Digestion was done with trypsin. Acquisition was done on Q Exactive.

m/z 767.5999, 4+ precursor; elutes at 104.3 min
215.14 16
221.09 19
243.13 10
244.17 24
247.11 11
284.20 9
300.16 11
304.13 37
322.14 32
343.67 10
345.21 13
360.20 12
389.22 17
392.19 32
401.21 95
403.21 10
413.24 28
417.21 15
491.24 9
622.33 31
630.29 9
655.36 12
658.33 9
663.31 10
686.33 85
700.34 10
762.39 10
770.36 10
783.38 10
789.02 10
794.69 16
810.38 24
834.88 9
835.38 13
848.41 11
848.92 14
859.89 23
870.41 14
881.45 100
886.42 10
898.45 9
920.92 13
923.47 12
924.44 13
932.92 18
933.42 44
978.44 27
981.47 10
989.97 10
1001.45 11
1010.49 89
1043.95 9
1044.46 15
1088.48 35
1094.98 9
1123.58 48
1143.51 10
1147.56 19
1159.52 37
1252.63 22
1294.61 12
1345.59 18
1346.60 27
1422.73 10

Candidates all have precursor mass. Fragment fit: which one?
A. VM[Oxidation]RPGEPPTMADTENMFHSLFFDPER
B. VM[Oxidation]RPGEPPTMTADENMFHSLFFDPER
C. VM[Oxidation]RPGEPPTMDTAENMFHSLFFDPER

VM[Oxidation]RPGEPPTMDTAENMFHSLFFDPER, candidate C.

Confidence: very strong, 99%
Fragment assignments:
  401.21 y3+
  663.31 y5+
  810.38 y6+
  923.47 y7+
  1010.49 y8+
  1147.56 y9+
  1294.61 y10+
  770.36 y12++
  834.88 y13++
  870.41 y14++
  920.92 y15++
  978.44 y16++
  1043.95 y17++
  794.69 y20+++
  247.11 b2+
  403.21 b3+
  686.33 b6+
  343.67 b6++
  783.38 b7+
  392.19 b7++
  981.47 b9+
  491.24 b9++
  622.33 b6-CH4SO+
  658.33 a6+
  835.38 y13++ isotope
  1044.46 y17++ isotope
Probably mixed in: GYTIFGSDLWASDWSHMTPK/3 at m/z 767.02, with b2+ 221.09, y2+ 244.17, b3+ 322.14, y3+ 345.21, y6+ 700.34, y7+ 886.42, y8+ 1001.45, y9+ 1088.48, y10+ 1159.52, y11+ 1345.59